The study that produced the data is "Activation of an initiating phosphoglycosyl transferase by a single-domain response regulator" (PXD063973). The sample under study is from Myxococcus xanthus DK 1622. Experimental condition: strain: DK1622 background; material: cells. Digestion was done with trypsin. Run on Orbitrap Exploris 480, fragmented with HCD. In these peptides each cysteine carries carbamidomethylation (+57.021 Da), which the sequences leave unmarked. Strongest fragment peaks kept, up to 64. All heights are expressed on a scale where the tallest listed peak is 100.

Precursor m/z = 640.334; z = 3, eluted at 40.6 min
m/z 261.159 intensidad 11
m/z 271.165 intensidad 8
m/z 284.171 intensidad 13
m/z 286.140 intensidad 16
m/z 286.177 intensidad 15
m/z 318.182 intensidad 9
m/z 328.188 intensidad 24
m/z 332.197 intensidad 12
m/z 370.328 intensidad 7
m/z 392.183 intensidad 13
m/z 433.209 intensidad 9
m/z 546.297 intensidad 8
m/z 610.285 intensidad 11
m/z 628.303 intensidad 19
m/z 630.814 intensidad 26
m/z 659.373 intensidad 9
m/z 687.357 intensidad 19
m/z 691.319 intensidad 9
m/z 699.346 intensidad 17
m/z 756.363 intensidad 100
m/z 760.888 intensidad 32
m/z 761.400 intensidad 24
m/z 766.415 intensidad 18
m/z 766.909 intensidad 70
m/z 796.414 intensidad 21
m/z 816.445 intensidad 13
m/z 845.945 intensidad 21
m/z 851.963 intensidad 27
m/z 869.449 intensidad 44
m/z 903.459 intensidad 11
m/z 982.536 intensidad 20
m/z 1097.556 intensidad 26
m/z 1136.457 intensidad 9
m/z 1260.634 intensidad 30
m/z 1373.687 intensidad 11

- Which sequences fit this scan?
  LDVAFLYDLLGASQEHK - 99%

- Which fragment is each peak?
  756.36 is y7+ | 869.45 is y8+ | 760.89 is y13++ | 1260.63 is y11+ | 1097.56 is y10+ | 630.81 is y11++ | 328.19 is b3+ | 796.41 is y14++ | 845.95 is y15++ | 982.54 is y9+ | 687.36 is y12++ | 628.30 is y5+ | 699.35 is y6+ | 286.14 is internal-DVA | 284.17 is y2+ | 392.18 is internal-LYD | 332.20 is internal-AFL | 261.16 is internal-FL | 1373.69 is y12+ | 610.29 is y5-H2O+ | 903.46 is y16++ | 433.21 is internal-DVAF | 659.37 is b6+ | 318.18 is internal-VAF | 546.30 is b5+